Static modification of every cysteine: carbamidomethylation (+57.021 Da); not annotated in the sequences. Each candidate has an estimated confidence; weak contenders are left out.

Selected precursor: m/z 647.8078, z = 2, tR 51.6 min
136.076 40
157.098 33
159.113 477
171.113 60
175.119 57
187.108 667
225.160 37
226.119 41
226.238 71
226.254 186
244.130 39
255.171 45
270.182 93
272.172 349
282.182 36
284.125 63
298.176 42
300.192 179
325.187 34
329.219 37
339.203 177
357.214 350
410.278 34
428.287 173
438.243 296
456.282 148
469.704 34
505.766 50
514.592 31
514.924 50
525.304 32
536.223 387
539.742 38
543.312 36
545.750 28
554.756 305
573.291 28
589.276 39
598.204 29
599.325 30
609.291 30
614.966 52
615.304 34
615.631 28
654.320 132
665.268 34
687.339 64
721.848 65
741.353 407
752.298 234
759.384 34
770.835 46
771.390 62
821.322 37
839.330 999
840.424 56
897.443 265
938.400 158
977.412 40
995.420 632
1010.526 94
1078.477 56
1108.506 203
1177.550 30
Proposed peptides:
1. SVLGVSSEPS(+79.97)PR (99%)
Elemental formula: C51H88N15O22P; Intensity explained: 85%; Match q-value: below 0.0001; Precursor neutral mass: 1293.601 Da; Residues the ladder does not order: S1-V2, P9-S10
Fragment assignments: {"internal GV": 157.10, "a2": 159.11, "internal LG": 171.11, "y1": 175.12, "b2": 187.11, "internal GVS-H2O": 226.12, "internal GVS": 244.13, "internal VLG": 270.18, "y2": 272.17, "b3-H2O": 282.18, "b3": 300.19, "a4": 329.22, "b4-H2O": 339.20, "b4": 357.21, "a5": 428.29, "y4-H3PO4": 438.24, "b5": 456.28, "y8 2+": 469.70, "y10-H3PO4 2+": 505.77, "b6-H2O": 525.30, "y4": 536.22, "b6": 543.31, "y10-H2O 2+": 545.75, "y10 2+": 554.76, "y6-H3PO4": 654.32, "y5": 665.27, "y7-H3PO4": 741.35, "y6": 752.30, "b8": 759.38, "y7-H2O": 821.32, "y7": 839.33, "y8-H3PO4": 840.42, "y9-H3PO4": 897.44, "y8": 938.40, "y9-H2O": 977.41, "y9": 995.42, "y10-H3PO4": 1010.53, "y10": 1108.51}

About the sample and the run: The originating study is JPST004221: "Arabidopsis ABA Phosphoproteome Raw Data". Sample organism: Arabidopsis thaliana. Experimental condition: strain: Col-0; genotype: wild type; material: shoot; treatment: abscisic acid (ABA); dose: 50 µM; time: 90 min; extract: phosphopeptide enrichment (HAMMOC). Protein cleavage by trypsin. How were the spectra acquired? On Q Exactive, using HCD.